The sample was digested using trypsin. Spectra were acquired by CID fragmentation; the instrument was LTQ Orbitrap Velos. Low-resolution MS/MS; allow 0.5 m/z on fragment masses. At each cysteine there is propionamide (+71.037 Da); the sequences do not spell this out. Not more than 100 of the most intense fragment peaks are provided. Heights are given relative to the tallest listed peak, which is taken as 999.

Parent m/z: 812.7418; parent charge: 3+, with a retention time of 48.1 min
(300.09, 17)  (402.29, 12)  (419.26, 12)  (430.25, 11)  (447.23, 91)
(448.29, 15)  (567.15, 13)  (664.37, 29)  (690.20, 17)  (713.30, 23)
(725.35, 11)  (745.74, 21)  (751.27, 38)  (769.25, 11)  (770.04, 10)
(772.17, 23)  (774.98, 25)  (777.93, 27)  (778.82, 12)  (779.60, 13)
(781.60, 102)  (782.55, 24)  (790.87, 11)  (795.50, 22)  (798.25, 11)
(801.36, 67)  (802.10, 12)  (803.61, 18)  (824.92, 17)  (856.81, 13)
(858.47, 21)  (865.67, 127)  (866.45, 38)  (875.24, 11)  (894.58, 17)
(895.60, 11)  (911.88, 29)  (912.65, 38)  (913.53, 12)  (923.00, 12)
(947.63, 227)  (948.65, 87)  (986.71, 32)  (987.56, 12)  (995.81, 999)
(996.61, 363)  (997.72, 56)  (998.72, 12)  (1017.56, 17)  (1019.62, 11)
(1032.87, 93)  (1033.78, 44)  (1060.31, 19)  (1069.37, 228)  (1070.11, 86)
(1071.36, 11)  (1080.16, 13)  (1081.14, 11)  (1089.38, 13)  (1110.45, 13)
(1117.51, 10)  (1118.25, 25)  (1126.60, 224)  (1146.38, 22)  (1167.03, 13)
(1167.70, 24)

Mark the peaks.
447.23 = b4, 448.29 = b4 isotope, 713.30 = y18+++, 751.27 = y19+++, 774.98 = y20+++, 781.60 = y13++, 858.47 = b8-NH3, 865.67 = y15++, 986.71 = y17-H2O++, 995.81 = y17++, 1032.87 = b18++, 1069.37 = b10 or y18++

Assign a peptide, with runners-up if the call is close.
1) NANFPYPAPPKETDDYDKIIK: near certain

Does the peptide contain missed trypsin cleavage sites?
Cleavage was missed after K11 and K18, for a total of 2.